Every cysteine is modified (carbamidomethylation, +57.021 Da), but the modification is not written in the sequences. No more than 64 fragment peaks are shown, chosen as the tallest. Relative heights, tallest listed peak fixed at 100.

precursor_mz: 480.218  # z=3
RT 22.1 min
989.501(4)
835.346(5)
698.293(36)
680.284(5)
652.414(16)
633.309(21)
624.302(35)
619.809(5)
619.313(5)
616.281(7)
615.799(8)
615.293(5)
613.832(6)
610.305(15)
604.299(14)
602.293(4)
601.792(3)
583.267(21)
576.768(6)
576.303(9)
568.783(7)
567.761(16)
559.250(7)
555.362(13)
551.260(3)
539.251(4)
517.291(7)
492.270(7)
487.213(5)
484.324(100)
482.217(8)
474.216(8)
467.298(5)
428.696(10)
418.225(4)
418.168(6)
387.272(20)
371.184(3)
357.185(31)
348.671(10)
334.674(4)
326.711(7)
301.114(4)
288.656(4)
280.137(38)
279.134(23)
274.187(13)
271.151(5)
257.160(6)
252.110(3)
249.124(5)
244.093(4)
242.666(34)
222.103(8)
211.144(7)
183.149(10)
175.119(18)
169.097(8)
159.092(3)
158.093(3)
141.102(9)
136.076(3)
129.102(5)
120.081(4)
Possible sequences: {"NRFWHDTCFR": "near certain, 99%"}
PTMs: only the fixed ones | Molecular formula: C64H87N21O16S | Intensity explained: 21% | Cleavages seen: 6 of 9 | Protein match: Four and a half LIM domains protein 1 (FHL1, Q13642) | Position in protein: 58-67 | Organism: Homo sapiens | Precursor neutral mass: 1437.632 Da | Stretches of unproven order: N1-R2, F3-W4, C8-F9
Fragment annotation: 698.293 is y5; 583.267 is y4; 175.119 is y1; 604.299 is b4; 428.696 is b6++; 576.303 is a4; 474.216 is prec-H2O+++; 482.217 is y3; 271.151 is b2; 835.346 is y6; 680.284 is y5-H2O; 120.081 is imm F; 158.093 is y1-NH3; 371.184 is b5++; 159.092 is imm W

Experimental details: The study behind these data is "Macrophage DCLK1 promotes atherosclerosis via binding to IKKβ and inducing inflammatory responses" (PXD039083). The sample under study is from Homo sapiens. Sample details: strain: HEK293T; material: cell lysate immunoprecipitate; genotype: Flag-DCLK1 overexpression; extract: co-immunoprecipitation. Digestion was done with trypsin. The measurements used Q Exactive Plus as the mass spectrometer and HCD for fragmentation.